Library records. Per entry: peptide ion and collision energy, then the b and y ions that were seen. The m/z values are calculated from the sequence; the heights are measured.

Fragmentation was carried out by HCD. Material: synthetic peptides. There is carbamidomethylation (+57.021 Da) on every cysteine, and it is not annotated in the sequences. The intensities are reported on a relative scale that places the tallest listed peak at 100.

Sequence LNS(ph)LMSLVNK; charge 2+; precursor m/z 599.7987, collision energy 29
147.113 <31> y1
228.134 <42> b2
261.156 <56> y2
360.224 <23> y3
395.133 <16> b3
473.308 <18> y4
543.257 <9> y9++
560.340 <81> y5
691.381 <100> y6
804.465 <25> y7
839.373 <8> b7
971.463 <41> y8
1085.506 <14> y9

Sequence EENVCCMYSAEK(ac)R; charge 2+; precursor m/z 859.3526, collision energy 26
175.119 <6> y1
259.092 <10> b2
345.224 <13> y2
373.135 <26> b3
472.204 <10> b4
474.267 <13> y3
545.304 <12> y4
623.754 <12> y9++
632.234 <4> b5
632.336 <42> y5
673.289 <2> y10++
792.265 <2> b6
795.400 <41> y6
923.306 <2> b7
926.440 <25> y7
1086.471 <51> y8
1246.501 <100> y9
1345.570 <14> y10
1459.613 <5> y11

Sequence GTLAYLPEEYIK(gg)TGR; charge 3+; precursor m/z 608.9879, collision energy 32
159.076 <6> b2
175.119 <4> y1
232.140 <9> y2
272.160 <7> b3
333.188 <13> y3
343.198 <7> b4
344.709 <3> y5++
426.240 <2> y6++
506.261 <2> b5
575.326 <33> y4
603.809 <100> y9++
660.351 <17> y10++
688.410 <21> y5
741.883 <1> y11++
851.473 <22> y6
980.516 <23> y7
1109.559 <15> y8
1206.611 <46> y9
1319.695 <2> y10

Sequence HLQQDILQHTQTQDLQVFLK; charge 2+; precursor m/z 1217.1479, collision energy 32
147.113 <7> y1
251.150 <29> b2
260.197 <7> y2
379.209 <11> b3
407.265 <31> y3
506.334 <18> y4
507.267 <10> b4
622.294 <33> b5
634.392 <9> y5
735.378 <32> b6
747.476 <21> y6
786.400 <10> b13++
843.913 <49> b14++
848.462 <27> b7
862.503 <9> y7
900.455 <43> b15++
906.504 <4> y15++
964.485 <100> b16++
976.521 <23> b8
1014.019 <74> b17++
1087.553 <49> b18++
1091.609 <11> y9
1092.076 <19> y18++
1113.580 <21> b9
1144.095 <24> b19++
1148.618 <15> y19++
1214.628 <9> b10
1219.668 <8> y10
1320.716 <21> y11
1342.686 <11> b11
1443.734 <4> b12
1457.775 <30> y12
1571.792 <4> b13
1585.833 <12> y13
1686.819 <20> b14
1698.917 <15> y14
1799.903 <5> b15
1812.001 <5> y15
1927.028 <4> y16
1927.962 <9> b16

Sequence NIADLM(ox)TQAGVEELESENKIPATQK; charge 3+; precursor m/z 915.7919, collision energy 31
147.113 <6> y1
228.134 <55> b2
275.171 <6> y2
299.171 <15> b3
376.219 <10> y3
414.198 <15> b4
447.256 <4> y4
450.269 <2> y8++
527.282 <9> b5
544.309 <100> y5
558.306 <1> y10++
657.393 <11> y6
679.370 <2> y12++
743.891 <2> y13++
785.488 <5> y7
808.412 <4> y14++
857.947 <2> y15++
886.457 <9> y16++
899.531 <6> y8
921.976 <11> y17++
974.461 <1> b9
986.005 <5> y18++
1028.573 <5> y9
1036.529 <12> y19++
1101.533 <4> b20++
1110.047 <4> y20++
1115.605 <11> y10
1166.589 <2> y21++
1185.578 <1> b22++
1224.102 <5> y22++
1244.648 <8> y11
1259.594 <5> b12
1357.732 <4> y12
1486.775 <4> y13
1615.817 <6> y14
1771.907 <5> y16
1842.944 <3> y17

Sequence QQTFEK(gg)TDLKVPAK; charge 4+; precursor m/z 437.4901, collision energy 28
147.113 <21> y1
158.105 <4> y3++
207.639 <3> y4++
218.150 <8> y2
219.155 <1> y6+++
257.124 <7> b2
271.687 <6> y5++
315.203 <65> y3
328.229 <100> y6++
358.172 <6> b3
371.892 <4> y9+++
385.742 <4> y7++
414.271 <45> y4
414.907 <2> y10+++
436.266 <29> y8++
463.929 <14> y11+++
497.612 <7> y12+++
505.241 <5> b4
510.603 <1> b12+++
534.282 <5> b13+++
540.298 <2> y13+++
542.366 <17> y5
546.751 <1> b8++
557.335 <27> y9++
621.856 <19> y10++
634.283 <5> b5
655.450 <6> y6
695.390 <8> y11++
745.914 <3> y12++
770.477 <5> y7
871.525 <4> y8

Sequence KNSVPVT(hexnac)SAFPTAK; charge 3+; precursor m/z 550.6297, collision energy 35
147.113 <12> y1
218.150 <13> y2
243.145 <22> b2
263.653 <2> b5++
319.198 <7> y3
330.177 <8> b3
416.250 <100> y4
429.246 <33> b4
526.298 <4> b5
563.319 <27> y5
625.367 <10> b6
634.356 <12> y6
721.388 <16> y7
1320.705 <1> y11

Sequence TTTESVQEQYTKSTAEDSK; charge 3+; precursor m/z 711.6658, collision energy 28
147.113 <5> y1
203.103 <32> b2
234.145 <27> y2
304.150 <1> b3
349.172 <5> y3
433.193 <3> b4
478.214 <3> y4
483.741 <2> y9++
520.225 <2> b5
549.251 <3> y5
565.272 <5> y10++
629.302 <5> y11++
650.299 <3> y6
693.823 <9> y12++
737.331 <12> y7
757.852 <27> y13++
807.386 <24> y14++
850.902 <74> y15++
865.426 <6> y8
915.424 <39> y16++
965.947 <100> y17++
1016.471 <7> y18++
1129.537 <10> y10
1257.596 <4> y11
1386.638 <7> y12
1514.697 <2> y13

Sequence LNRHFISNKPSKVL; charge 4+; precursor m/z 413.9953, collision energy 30
132.102 <46> y1
228.134 <4> b2
231.170 <13> y2
261.151 <42> b4++
272.179 <80> y5++
334.685 <100> b5++
336.226 <4> y6++
359.265 <13> y3
378.229 <7> y10+++
384.235 <29> b3
391.227 <51> b6++
403.228 <9> b10+++
432.239 <4> b11+++
434.743 <41> b7++
436.764 <22> y8++
446.297 <28> y4
474.937 <33> b12+++
475.949 <5> y12+++
491.764 <36> b8++
493.306 <34> y9++
507.960 <26> b13+++
513.963 <62> y13+++
521.294 <99> b4
543.350 <83> y5
555.812 <16> b9++
566.840 <4> y10++
647.854 <7> b11++
668.363 <54> b5
671.445 <4> y6
711.902 <8> b12++
713.420 <4> y12++
781.447 <17> b6
868.479 <4> b7
872.520 <8> y8
982.522 <8> b8
1110.617 <3> b9

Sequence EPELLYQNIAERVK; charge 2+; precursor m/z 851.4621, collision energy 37
147.113 <3> y1
227.103 <18> b2
246.181 <2> y2
356.145 <10> b3
402.282 <14> y3
469.229 <9> b4
531.325 <8> y4
560.809 <4> y9++
582.313 <6> b5
602.362 <27> y5
617.351 <3> y10++
673.893 <2> y11++
715.446 <14> y6
786.941 <3> y13++
829.489 <37> y7
957.548 <51> y8
1120.611 <100> y9
1233.695 <48> y10
1346.779 <10> y11
1475.822 <6> y12

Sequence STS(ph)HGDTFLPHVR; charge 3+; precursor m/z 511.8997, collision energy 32
175.119 <8> y1
206.127 <6> y3++
254.653 <34> y4++
274.187 <5> y2
311.195 <1> y5++
411.246 <15> y3
508.299 <100> y4
589.807 <2> y10++
621.383 <6> y5
665.193 <2> b6
766.240 <5> b7
913.309 <7> b8
1026.393 <1> b9
1041.548 <1> y9

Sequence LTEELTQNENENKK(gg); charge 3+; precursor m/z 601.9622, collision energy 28
215.139 <100> b2
261.156 <42> y1
389.251 <23> y2
438.215 <7> y6++
473.224 <58> b4
495.236 <9> y7++
503.294 <41> y3
559.265 <14> y8++
586.308 <25> b5
609.789 <47> y9++
632.336 <30> y4
666.331 <29> y10++
687.356 <11> b6
730.852 <17> y11++
746.379 <82> y5
795.374 <60> y12++
845.898 <51> y13++
875.422 <37> y6
989.465 <55> y7
1117.523 <20> y8
1218.571 <17> y9

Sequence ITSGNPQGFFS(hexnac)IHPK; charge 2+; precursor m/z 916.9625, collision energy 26
215.139 <25> b2
244.166 <61> y2
381.224 <28> y3
473.235 <82> b5
680.848 <56> y10++
698.347 <10> b7
809.897 <33> y13++
860.420 <11> y14++
931.488 <13> y6
1135.578 <38> y8
1360.690 <100> y10